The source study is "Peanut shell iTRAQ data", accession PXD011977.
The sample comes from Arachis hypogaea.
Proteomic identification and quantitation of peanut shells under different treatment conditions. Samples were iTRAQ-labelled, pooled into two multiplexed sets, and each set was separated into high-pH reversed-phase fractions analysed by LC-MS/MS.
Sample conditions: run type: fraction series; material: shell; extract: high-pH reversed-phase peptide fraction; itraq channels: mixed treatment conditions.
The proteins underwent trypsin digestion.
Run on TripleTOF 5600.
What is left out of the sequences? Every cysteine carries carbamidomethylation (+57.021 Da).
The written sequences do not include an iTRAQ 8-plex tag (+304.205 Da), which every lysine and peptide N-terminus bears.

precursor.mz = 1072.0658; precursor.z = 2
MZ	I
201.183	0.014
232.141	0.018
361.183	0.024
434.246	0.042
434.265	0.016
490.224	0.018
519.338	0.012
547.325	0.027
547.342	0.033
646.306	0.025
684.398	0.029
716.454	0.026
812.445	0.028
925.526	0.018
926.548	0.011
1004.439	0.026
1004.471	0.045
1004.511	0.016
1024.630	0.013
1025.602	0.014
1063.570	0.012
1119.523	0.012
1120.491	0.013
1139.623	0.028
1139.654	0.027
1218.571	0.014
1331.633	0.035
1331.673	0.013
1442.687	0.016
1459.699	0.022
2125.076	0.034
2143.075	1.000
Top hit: ELHQLVDTQEGVEEGR (99%)
Modifications: only the fixed ones | Formula: C83[13C]7H147N26[15N]O33 | Calculated monoisotopic mass: 2142.0860 Da | Mass error: +14.5 ppm | Intensity explained: 22% | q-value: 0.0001 | Precursor neutral mass: 2142.117 Da | Order not shown by the fragments: E1-L2, T8-E10, G11-V12, G15-R16
Fragment assignments: [(232.141, "y2"), (361.183, "y3"), (490.224, "y4"), (519.338, "a2"), (547.342, "b2"), (646.306, "y6"), (684.398, "b3"), (812.445, "b4"), (925.526, "b5"), (1004.471, "y9"), (1024.630, "b6"), (1139.623, "b7"), (1218.571, "y11"), (1331.633, "y12"), (1442.687, "y13-NH3"), (1459.699, "y13")]